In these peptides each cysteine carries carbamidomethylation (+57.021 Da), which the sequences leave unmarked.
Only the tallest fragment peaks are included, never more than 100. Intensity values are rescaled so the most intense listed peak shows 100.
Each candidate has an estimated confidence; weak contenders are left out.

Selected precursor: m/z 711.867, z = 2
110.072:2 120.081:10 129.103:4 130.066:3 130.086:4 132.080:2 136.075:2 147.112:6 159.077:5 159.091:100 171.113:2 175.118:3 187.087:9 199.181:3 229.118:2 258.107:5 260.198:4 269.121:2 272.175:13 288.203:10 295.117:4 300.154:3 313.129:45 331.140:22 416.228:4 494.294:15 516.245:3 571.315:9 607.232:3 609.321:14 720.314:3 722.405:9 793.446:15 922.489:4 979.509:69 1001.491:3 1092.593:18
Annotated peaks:
* 120.081 = Imm-F
* 129.103 = y1-H2O
* 130.086 = y1-NH3
* 147.112 = y1
* 159.091 = Imm-W
* 171.113 = internal-IG
* 229.118 = internal-ID
* 258.107 = internal-GEA
* 260.198 = y2
* 300.154 = internal-IGE
* 313.129 = b3-H2O
* 331.140 = b3
* 494.294 = y4
* 609.321 = y5
* 722.405 = y6
* 793.446 = y7
* 922.489 = y8
* 979.509 = y9
* 1092.593 = y10
Best candidate: GSWIGEAIDSFLK
Conf.: secure
Modified residues: none | Molecular formula: C66H99N15O20 | Calculated mass: 1421.7191 Da | Bond coverage: 9 of 12 | Measured neutral mass: 1421.719 Da | Order not fixed by the main ion series: G1-W3, S10-F11

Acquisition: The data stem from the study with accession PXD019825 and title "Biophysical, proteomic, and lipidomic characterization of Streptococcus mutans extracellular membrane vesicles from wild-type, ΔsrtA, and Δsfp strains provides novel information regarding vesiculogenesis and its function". The sample was taken from Streptococcus mutans serotype C. Sample details: material: cytoplasmic membrane; medium: Terleckyj defined medium; genotype: sfp deletion. Proteins were digested with trypsin. The peptides were measured on Q Exactive HF.